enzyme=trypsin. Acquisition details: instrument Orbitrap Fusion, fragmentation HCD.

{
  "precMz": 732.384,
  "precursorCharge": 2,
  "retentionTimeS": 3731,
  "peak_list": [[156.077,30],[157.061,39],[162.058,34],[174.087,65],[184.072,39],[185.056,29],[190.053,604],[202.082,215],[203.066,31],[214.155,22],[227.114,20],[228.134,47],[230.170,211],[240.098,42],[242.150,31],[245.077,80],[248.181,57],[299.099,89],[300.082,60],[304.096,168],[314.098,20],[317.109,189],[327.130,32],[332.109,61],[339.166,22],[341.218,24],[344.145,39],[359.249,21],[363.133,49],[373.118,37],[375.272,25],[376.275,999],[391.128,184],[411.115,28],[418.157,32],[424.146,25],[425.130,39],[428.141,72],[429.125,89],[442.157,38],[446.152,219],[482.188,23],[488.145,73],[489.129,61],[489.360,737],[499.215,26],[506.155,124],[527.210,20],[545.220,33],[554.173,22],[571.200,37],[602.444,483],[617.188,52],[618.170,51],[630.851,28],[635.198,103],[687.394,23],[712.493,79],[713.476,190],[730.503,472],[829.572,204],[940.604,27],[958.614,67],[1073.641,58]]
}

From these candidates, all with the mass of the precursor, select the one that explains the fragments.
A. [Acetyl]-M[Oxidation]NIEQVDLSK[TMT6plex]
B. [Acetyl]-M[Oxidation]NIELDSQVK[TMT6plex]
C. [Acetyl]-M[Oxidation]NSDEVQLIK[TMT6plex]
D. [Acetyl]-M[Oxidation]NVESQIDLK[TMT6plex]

Answer C: [Acetyl]-M[Oxidation]NSDEVQLIK[TMT6plex].

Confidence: 99%
Explained peaks:
162.058,a1
174.087,int. NS-CO
184.072,int. NS-H2O
185.056,int. SD-H2O
190.053,b1
202.082,int. NS
203.066,int. SD
214.155,int. QL-CO
228.134,int. VQ
230.170,intact tag
240.098,b2-CH4SO
242.150,int. QL
245.077,int. DE
299.099,int. NSD-H2O
304.096,b2
314.098,int. SDE-H2O
317.109,int. NSD
327.130,b3-CH4SO
332.109,int. SDE
341.218,int. VQL
344.145,int. DEV
359.249,y1-NH3
363.133,a3
373.118,b3-H2O
376.275,y1
391.128,b3
442.157,b4-CH4SO
446.152,int. NSDE
488.145,b4-H2O
489.129,b4-NH3
489.360,y2
506.155,b4
571.200,b5-CH4SO
602.444,y3
617.188,b5-H2O
618.170,b5-NH3
635.198,b5
712.493,y4-H2O
713.476,y4-NH3
730.503,y4
829.572,y5
940.604,y6-H2O
958.614,y6
1073.641,y7